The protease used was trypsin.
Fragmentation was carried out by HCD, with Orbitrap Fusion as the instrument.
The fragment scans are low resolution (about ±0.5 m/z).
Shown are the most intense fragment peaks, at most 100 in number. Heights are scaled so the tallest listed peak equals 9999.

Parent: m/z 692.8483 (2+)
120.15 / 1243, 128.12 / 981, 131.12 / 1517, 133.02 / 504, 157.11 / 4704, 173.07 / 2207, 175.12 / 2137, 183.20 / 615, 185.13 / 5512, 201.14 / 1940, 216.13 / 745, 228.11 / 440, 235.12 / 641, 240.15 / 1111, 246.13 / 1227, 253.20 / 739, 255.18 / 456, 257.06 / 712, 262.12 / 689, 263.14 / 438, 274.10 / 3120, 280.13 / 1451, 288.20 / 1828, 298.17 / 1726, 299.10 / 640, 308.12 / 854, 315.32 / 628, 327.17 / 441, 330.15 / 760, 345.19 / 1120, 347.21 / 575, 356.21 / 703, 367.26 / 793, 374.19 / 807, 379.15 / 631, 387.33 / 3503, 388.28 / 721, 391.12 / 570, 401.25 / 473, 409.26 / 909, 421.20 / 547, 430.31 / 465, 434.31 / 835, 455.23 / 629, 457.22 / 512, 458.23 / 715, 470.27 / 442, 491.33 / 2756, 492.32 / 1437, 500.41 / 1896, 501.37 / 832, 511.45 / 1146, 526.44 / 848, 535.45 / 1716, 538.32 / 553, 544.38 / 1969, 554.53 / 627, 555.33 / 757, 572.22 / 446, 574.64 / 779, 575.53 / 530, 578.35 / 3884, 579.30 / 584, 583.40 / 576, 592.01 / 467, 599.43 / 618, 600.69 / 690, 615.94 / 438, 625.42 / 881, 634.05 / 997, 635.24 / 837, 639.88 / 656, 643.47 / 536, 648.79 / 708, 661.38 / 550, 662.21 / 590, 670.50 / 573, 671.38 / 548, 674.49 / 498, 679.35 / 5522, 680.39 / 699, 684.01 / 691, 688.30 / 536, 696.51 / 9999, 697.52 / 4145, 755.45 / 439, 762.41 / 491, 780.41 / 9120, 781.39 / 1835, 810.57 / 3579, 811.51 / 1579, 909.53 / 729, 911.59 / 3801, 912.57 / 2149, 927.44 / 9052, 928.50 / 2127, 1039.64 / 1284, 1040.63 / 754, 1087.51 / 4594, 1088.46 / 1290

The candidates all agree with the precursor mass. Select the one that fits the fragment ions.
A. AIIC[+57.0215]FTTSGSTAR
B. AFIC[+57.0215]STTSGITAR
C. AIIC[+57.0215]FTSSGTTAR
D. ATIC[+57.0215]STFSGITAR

Answer: A
The b and y ion matches total 16 for A, 8 for B, 14 for C and 7 for D.

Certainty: 99%
Matched peaks:
m/z 780.41: y8
m/z 927.44: y9
m/z 679.35: y7
m/z 185.13: b2
m/z 157.11: a2
m/z 1087.51: y10
m/z 578.35: y6
m/z 491.33: y5
m/z 175.12: y1
m/z 928.50: y9 13C
m/z 544.38: y10^2+
m/z 781.39: y8 13C
m/z 298.17: b3
m/z 535.45: y10-H2O^2+
m/z 280.13: b3-H2O
m/z 1088.46: y10 13C
m/z 120.15: imm. F
m/z 246.13: y2
m/z 434.31: y4
m/z 330.15: y3-NH3
m/z 909.53: y9-H2O
m/z 458.23: b4
m/z 680.39: y7 13C
m/z 579.30: y6 13C
m/z 347.21: y3
m/z 661.38: y7-H2O
m/z 688.30: b6-H2O
m/z 762.41: y8-H2O
m/z 430.31: a4